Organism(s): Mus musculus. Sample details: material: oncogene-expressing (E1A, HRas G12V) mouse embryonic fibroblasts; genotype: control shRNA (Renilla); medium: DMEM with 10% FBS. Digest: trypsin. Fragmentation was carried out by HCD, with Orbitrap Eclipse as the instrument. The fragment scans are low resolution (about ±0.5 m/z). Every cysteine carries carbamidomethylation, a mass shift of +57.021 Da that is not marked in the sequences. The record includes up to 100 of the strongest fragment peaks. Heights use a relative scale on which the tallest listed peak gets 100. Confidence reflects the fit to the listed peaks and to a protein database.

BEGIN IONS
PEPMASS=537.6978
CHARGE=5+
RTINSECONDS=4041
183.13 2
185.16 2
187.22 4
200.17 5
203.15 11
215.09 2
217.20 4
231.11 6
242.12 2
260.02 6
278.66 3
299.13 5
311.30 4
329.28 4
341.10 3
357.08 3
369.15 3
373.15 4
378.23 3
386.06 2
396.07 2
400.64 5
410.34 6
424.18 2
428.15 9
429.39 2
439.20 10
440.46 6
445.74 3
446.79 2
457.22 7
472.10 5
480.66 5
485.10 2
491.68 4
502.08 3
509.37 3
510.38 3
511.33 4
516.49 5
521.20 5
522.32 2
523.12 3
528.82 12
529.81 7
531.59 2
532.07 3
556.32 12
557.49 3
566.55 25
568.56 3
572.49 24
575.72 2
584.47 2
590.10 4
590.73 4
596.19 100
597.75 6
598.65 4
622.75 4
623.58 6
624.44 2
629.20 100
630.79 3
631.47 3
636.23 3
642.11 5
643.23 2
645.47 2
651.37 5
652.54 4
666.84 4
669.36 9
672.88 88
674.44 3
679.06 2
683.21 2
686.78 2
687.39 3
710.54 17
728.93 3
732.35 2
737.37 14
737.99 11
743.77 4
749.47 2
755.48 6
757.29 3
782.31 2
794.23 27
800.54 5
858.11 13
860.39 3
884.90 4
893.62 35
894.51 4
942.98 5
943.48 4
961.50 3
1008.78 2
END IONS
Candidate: QSVAAVLMVAQLTQRPVHICHVAR [almost certain]
Mods: only the fixed ones
Elemental formula: C116H198N38O31S2
Monoisotopic mass: 2683.4527 Da
Precursor error: -0.0 ppm
Matched intensity: 61%
Protein: Multifunctional protein CAD (Cad, B2RQC6)
Position in protein: 1594-1617
Organism: Mus musculus
Observed mass: 2683.453 Da
Ion assignments: 755.48 y6 | 794.23 y13(2+) | 858.11 y14(2+) | 572.49 y14(3+) | 893.62 y15(2+) | 596.19 y15(3+) | 629.20 y16(3+) | 672.88 y17(3+) | 710.54 y18(3+) | 457.22 b5 | 556.32 b6 | 669.36 b7 | 800.54 b8 | 566.55 y14-18(3+) | 439.20 b5-18 | 737.37 y12(2+) or y6-18 | 557.49 b6 M+1